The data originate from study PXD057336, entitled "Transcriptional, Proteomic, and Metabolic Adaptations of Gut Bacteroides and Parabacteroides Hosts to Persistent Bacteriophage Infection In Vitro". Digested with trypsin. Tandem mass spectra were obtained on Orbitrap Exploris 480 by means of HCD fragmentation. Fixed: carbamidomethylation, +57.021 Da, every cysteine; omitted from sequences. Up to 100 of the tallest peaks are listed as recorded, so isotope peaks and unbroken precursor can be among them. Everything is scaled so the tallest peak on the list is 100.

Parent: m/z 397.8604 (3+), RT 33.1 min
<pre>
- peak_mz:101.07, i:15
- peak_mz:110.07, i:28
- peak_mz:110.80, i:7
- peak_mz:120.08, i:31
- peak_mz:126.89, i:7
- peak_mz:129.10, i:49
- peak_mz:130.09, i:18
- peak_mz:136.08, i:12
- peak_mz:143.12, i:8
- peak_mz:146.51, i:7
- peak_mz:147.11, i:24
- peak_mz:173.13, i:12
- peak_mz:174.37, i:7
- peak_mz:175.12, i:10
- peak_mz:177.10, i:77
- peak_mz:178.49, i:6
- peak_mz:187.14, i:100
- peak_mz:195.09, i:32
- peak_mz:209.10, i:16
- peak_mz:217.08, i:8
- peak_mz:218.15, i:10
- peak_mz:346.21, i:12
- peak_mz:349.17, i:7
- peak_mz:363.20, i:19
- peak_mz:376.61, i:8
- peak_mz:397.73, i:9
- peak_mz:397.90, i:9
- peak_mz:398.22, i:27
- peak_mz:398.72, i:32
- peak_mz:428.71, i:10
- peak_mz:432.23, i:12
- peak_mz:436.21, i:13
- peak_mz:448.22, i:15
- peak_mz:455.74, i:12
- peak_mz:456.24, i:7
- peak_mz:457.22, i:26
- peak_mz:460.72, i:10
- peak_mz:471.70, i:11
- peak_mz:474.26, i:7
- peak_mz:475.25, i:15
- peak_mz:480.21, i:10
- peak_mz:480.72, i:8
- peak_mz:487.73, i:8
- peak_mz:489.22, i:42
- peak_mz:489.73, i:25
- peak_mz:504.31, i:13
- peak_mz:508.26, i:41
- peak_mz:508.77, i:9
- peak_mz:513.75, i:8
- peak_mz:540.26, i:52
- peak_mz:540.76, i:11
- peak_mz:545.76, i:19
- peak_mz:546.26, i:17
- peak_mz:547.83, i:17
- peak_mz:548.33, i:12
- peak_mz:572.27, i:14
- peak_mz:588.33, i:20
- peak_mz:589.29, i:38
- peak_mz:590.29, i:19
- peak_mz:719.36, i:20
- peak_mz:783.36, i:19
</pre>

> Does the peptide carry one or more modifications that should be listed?
The answer is yes: oxidation on M6.

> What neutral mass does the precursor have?
Using (m/z − 1.00728) × 3, the mass is 1190.559 Da.

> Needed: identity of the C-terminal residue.
K (lysine).

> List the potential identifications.
TIGHSM[Oxidation]LSSDK
Confidence: 99%

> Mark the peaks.
  187.14 a2
  129.10 y1-H2O
  489.22 y9++
  110.07 immonium H
  457.22 y9-CH4SO++
  489.73 y9++ 13C
  147.11 y1
  719.36 y7-CH4SO
  545.76 y10++
  783.36 y7
  130.09 y1-NH3
  546.26 y10++ 13C
  436.21 y4
  460.72 y8++
  428.71 y8-CH4SO++
  480.21 y9-H2O++
  349.17 y3

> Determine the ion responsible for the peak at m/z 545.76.
What appears at m/z 545.76 is y10++, namely the last 10 residues (IGHSMLSSDK), charge 2+.

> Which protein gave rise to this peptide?
NADH-quinone oxidoreductase subunit J (DWW10_19065, A0A412XYW8, Bacteroides intestinalis), residues 133 to 143; the same sequence is also encoded elsewhere (other genes: 3).

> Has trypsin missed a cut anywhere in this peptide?
It has none.

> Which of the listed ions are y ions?
y1, y3, y4, y7, y8, y9 and y10.